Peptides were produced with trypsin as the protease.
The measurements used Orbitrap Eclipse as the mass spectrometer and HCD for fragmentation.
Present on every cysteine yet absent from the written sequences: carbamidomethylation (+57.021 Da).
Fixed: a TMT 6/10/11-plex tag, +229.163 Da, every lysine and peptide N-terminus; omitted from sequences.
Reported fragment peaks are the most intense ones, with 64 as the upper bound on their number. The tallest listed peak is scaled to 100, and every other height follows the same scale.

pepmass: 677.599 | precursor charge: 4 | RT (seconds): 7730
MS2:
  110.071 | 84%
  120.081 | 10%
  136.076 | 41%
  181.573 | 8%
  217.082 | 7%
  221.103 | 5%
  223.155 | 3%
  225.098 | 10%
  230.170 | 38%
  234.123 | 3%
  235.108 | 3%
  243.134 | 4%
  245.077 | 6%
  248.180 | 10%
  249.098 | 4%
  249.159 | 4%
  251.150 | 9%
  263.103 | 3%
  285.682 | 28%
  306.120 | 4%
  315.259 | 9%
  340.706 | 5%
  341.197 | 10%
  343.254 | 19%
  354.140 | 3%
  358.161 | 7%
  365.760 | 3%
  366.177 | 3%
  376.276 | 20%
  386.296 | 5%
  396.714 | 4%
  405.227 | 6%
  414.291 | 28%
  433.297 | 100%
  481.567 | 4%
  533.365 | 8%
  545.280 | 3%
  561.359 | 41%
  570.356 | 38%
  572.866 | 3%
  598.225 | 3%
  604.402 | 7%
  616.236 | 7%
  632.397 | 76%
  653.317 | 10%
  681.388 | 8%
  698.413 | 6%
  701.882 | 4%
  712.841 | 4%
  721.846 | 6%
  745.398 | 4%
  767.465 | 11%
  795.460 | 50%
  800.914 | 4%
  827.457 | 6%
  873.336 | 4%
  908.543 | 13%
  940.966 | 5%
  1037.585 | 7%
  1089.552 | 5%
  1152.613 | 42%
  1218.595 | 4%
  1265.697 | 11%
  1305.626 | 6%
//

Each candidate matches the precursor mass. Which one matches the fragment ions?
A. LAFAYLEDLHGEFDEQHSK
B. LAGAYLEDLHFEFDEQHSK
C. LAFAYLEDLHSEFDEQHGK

It is C, LAFAYLEDLHSEFDEQHGK.

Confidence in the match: 99%
Peak assignments:
imm(H)	110.07
imm(F)	120.08
imm(Y)	136.08
internal SE	217.08
internal LH-CO	223.16
internal HS	225.10
tag ion	230.17
internal AY	235.11
internal LE	243.13
internal ED	245.08
internal LH	251.15
internal FD	263.10
y3++	285.68
a1	315.26
y4-NH3++	341.20
b1	343.25
internal HSE	354.14
internal LED	358.16
internal DLH	366.18
y1	376.28
a2	386.30
y5-H2O++	405.23
b2	414.29
y2	433.30
y10+++	481.57
a3	533.37
y7++	545.28
b3	561.36
y3	570.36
a4	604.40
b4	632.40
y9++	653.32
y4-NH3	681.39
y4	698.41
b10++	701.88
y10-H2O++	712.84
y10++	721.85
b11++	745.40
a5	767.47
b5	795.46
b12-H2O++	800.91
y5	827.46
b6	908.54
b14++	940.97
b7	1037.59
y7	1089.55
b8	1152.61
y8	1218.60
b9	1265.70
y9	1305.63